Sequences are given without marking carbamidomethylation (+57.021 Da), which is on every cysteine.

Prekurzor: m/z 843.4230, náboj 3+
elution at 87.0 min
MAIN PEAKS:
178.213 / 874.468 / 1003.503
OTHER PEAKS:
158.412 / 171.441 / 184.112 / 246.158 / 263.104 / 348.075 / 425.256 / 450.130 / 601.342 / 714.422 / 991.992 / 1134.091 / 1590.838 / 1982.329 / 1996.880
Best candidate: DFGLLHLEQTEK(gg)ECLNQLAR
Match confidence: 0.90
Mods: a diglycine remnant of ubiquitin on K12
Calculated monoisotopic mass: 2527.2489 Da
Precursor mass error: -0.7 ppm
Cleavages seen: 7 of 19
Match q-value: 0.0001
Source protein: E3 ubiquitin-protein ligase DZIP3 (DZIP3, Q86Y13)
Location: 872-891
Peak assignments:
- 246.158: y2
- 601.342: y5
- 714.422: y6
- 874.468: y7
- 1003.503: y8
- 991.992: y15++
- 263.104: b2

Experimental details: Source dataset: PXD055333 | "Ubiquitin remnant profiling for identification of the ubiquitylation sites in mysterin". Origin (species): Homo sapiens. The protein sample was treated with trypsin for digestion. Which instrument and fragmentation? Orbitrap Fusion Lumos and HCD.